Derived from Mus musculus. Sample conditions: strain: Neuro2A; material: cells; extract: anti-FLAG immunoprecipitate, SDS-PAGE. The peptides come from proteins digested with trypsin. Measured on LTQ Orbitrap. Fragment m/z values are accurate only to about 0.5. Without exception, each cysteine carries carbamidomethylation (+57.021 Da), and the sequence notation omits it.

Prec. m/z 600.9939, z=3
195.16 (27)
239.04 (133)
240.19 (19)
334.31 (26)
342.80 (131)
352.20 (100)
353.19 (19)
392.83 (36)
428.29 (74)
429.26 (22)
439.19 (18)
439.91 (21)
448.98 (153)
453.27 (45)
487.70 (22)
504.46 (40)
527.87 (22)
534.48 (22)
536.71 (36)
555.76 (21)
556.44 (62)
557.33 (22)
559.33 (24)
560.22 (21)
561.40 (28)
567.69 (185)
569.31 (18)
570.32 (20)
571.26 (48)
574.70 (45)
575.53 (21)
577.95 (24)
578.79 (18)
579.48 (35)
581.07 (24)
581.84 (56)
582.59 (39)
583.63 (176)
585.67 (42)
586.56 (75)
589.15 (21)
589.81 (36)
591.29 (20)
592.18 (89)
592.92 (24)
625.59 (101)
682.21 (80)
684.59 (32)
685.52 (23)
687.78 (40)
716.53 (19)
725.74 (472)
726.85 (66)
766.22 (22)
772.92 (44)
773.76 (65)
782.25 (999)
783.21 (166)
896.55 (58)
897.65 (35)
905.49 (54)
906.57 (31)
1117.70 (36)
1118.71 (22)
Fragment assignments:
428.29 → y4
556.44 → y5 +K
684.59 → y6 +K
896.55 → y8 +PD
448.98 → y8^2+
581.84 → y10^2+ +HE
625.59 → y11^2+ +S
682.21 → y12^2+ +L
725.74 → y13^2+ +S
782.25 → y14^2+ +L
567.69 → y15^3+ +H
239.04 → b2 +TH
352.20 → b3 +L
439.19 → b4 +S
905.49 → b8
453.27 → b8^2+
559.33 → b10^2+ +PD
342.80 → y6^2+ or y9^3+
429.26 → y4 isotope
557.33 → y5 isotope
897.65 → y8 isotope
906.57 → b8 isotope
Leading candidate: THLSLSHEPDKKGVPR, probability 99%
PTMs: none
Elemental formula: C78H129N25O24
Calculated monoisotopic mass: 1799.9642 Da
Precursor mass error: -2.4 ppm
Share of listed intensity explained: 64%
Cleavages seen: 10 of 15
Protein match: Monofunctional C1-tetrahydrofolate synthase, mitochondrial (Mthfd1l, Q3V3R1)
Protein's organism: Mus musculus
Order not shown by the fragments: H7-E8, P9-D10, G13-R16